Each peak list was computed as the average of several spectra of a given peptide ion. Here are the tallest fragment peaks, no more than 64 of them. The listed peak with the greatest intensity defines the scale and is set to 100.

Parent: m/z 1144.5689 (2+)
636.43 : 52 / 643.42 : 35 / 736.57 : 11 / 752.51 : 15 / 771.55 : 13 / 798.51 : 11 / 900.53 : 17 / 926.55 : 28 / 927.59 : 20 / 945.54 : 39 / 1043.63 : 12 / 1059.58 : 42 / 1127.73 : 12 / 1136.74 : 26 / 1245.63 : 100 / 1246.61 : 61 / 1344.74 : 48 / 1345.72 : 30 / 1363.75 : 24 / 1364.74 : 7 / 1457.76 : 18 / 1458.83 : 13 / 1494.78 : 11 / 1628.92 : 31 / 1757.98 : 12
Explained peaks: 1059.58 [y10]; 1245.63 [y11]; 1344.74 [y12]; 1457.76 [y13]; 1628.92 [y15]; 1043.63 [b10]; 752.51 [y7-H2O]; 643.42 [b6-NH3]; 926.55 [b9-H2O or y9-H2O]; 1246.61 [y11 iso1]; 1345.72 [y12 iso1]; 1458.83 [y13 iso1]
Sequence: EVVGFQGNLVWDSSKPDGTPR [90%]
Modifications: none
Monoisotopic mass: 2287.1233 Da
Matched intensity: 63%

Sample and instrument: Taxon: Zea mays. Fragmentation was carried out by HCD. Fragment masses are of low resolution, good to about 0.5 m/z.